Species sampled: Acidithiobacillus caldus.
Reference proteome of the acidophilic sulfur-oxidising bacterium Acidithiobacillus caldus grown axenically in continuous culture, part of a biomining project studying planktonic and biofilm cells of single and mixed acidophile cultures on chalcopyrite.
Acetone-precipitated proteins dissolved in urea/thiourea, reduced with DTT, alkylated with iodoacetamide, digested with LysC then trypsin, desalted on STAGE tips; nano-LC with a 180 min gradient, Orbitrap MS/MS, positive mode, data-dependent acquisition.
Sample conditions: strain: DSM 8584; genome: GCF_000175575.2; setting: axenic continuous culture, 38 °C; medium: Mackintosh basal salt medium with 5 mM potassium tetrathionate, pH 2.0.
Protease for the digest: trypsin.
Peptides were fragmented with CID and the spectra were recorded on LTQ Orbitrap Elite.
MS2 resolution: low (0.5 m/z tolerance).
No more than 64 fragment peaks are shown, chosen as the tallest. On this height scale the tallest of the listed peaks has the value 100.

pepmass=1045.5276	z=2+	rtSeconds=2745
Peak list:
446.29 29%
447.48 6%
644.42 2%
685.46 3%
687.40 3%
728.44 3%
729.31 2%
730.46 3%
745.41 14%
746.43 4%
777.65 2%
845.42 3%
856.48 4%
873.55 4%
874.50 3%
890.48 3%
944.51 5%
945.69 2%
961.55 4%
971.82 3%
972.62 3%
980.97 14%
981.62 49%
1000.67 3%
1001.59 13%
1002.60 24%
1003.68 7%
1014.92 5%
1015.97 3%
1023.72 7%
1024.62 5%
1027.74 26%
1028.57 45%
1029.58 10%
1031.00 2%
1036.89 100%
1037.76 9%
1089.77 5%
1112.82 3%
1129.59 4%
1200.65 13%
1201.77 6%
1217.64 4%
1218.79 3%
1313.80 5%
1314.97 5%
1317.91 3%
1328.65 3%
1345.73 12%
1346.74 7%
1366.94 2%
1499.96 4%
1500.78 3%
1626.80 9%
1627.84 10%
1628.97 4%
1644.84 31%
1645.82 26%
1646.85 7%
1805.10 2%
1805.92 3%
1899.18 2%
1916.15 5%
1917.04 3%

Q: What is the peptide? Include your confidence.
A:
- ERAAYWLAQGAQPSDTVAR | 99%

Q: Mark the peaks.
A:
446.29	y4
745.41	y7
1001.59	y10
1200.65	y12
1313.80	y13
980.97	y18²⁺
890.48	b7
961.55	b8
1217.64	b11
1345.73	b12
1644.84	b15
728.44	y7-NH3
856.48	y8-NH3
1328.65	b12-NH3
1626.80	b15-H2O
1627.84	b15-NH3
1036.89	precursor-H2O²⁺
447.48	y4 isotope
746.43	y7 isotope
1201.77	y12 isotope
1218.79	b11 isotope
1314.97	y13 isotope
1346.74	b12 isotope
1628.97	b15-NH3 isotope

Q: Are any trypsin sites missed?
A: Number missed: 1, directly after R2.

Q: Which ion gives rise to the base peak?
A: m/z 1036.89 corresponds to precursor-H2O²⁺, i.e. the whole peptide after loss of water.

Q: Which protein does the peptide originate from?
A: Small ribosomal subunit protein bS16 (rpsP, A0A1E7YRU7), residues 53 to 71.